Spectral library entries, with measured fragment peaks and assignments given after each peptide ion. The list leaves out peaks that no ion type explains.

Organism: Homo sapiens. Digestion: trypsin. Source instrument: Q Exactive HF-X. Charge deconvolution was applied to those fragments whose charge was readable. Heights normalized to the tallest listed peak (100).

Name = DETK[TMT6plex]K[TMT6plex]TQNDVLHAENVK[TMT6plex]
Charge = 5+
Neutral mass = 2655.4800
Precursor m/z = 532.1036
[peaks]
102.055 : 6 (E immonium)
110.072 : 56 (H immonium)
217.083 : 32 (a2)
230.171 : 100 (whole tag)
245.078 : 17 (b2)
329.146 : 7 (internal-NDV)
376.277 : 67 (y1)
475.345 : 10 (y2)
589.390 : 15 (y3)
718.432 : 18 (y4)
789.470 : 27 (y5)
816.573 : 28 (internal-TK[TMT6plex]K[TMT6plex])
917.621 : 12 (internal-TK[TMT6plex]K[TMT6plex]T)
926.529 : 26 (y6)
1032.648 : 8 (a5)
1060.644 : 14 (b5)
1518.822 : 12 (b9)
Match confidence: 99%

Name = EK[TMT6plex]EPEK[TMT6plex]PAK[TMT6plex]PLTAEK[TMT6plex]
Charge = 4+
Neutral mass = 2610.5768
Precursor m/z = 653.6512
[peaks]
230.171 : 37 (whole tag)
376.277 : 7 (y1)
487.309 : 4 (b2)
505.320 : 3 (y2)
616.352 : 8 (b3)
677.405 : 5 (y4)
842.449 : 3 (b5)
887.543 : 13 (y6)
1171.714 : 3 (a6)
1199.707 : 9 (b6)
1412.893 : 12 (y9)
1770.151 : 4 (y10)
1907.200 : 3 (a11)
1935.196 : 4 (b11)
1996.248 : 14 (y12)
2611.594 : 100 (p)
Match confidence: 99%

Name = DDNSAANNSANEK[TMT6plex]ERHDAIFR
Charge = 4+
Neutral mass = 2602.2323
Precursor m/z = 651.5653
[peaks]
110.072 : 27 (H immonium)
112.087 : 12 (R-NH3 immonium)
120.081 : 32 (F immonium)
158.093 : 12 (y1-NH3)
175.119 : 66 (y1)
202.083 : 13 (internal-NS)
203.067 : 32 (a2)
230.171 : 92 (whole tag)
231.062 : 29 (b2)
414.126 : 15 (b4-H2O)
506.310 : 50 (y4)
1714.922 : 12 (y12)
1801.956 : 45 (y13)
1915.997 : 32 (y14)
2013.020 : 18 (y15-NH3)
2030.041 : 67 (y15)
2083.055 : 26 (y16-H2O)
2101.077 : 100 (y16)
2172.115 : 58 (y17)
2259.148 : 35 (y18)
Match confidence: 99%

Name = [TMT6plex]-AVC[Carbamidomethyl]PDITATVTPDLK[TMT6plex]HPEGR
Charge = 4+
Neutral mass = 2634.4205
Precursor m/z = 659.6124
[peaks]
110.071 : 25 (H immonium)
133.043 : 18 (C(cam) immonium)
145.097 : 10 (internal-TA-CO)
173.092 : 12 (internal-TA)
173.129 : 14 (internal-TV-CO)
175.119 : 19 (y1)
185.092 : 9 (internal-PD-CO)
201.124 : 13 (internal-TV)
213.087 : 47 (internal-PD)
230.171 : 84 (whole tag)
232.141 : 22 (y2)
301.208 : 24 (b1)
400.277 : 45 (b2)
458.237 : 20 (y4)
560.307 : 83 (b3)
772.388 : 100 (b5)
885.471 : 9 (b6)
968.509 : 13 (b7-H2O)
986.519 : 13 (b7)
1065.639 : 46 (y7)
1163.641 : 9 (y8-NH3)
1277.719 : 70 (y9)
1378.766 : 33 (y10)
1477.836 : 11 (y11)
1578.885 : 24 (y12)
1649.921 : 19 (y13)
1750.970 : 11 (y14)
Match confidence: 99%